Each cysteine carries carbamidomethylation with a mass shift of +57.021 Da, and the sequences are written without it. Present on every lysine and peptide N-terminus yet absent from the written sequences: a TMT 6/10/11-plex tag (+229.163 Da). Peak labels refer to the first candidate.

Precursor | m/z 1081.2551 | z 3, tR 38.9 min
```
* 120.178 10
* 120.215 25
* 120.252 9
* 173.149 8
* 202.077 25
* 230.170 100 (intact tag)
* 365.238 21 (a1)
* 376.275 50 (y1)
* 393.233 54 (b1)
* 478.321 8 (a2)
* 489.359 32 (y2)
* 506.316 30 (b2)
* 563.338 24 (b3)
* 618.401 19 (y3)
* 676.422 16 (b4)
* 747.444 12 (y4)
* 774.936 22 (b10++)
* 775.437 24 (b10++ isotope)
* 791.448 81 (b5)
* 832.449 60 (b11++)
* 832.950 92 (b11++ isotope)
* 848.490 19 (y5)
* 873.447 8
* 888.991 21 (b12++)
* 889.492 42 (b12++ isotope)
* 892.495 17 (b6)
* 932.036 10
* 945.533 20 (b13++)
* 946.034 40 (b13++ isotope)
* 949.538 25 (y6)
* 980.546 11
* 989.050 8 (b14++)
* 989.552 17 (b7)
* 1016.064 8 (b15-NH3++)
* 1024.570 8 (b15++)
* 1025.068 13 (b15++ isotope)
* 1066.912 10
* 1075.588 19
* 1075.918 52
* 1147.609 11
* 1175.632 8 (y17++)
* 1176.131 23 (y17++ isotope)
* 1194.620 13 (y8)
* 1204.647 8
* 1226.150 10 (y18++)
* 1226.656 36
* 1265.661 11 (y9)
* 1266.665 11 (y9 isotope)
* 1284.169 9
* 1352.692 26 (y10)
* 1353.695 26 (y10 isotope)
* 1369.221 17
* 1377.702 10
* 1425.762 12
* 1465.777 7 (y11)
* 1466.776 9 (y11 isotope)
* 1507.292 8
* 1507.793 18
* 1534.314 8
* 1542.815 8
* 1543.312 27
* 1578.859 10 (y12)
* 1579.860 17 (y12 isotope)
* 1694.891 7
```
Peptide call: YLGIDTPSKDDLISANMTTEELK
Estimated probability: 0.99
Precursor error: +0.8 ppm
Share of listed intensity explained: 74%
Cleavages seen: 19 of 22
Protein match: Amidophosphoribosyltransferase (purF, A0A411DMR0)
Termini: one end was not made by the enzyme

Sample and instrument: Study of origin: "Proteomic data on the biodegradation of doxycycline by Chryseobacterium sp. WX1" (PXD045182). Derived from Chryseobacterium sp. P567. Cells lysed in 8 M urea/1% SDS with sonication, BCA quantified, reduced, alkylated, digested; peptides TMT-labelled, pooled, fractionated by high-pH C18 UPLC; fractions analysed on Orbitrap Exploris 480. Sample conditions: strain: WX1; material: cells; time: 24 h; medium: doxycycline degradation medium. Digestion: trypsin. Acquired on Orbitrap Exploris 480 with HCD.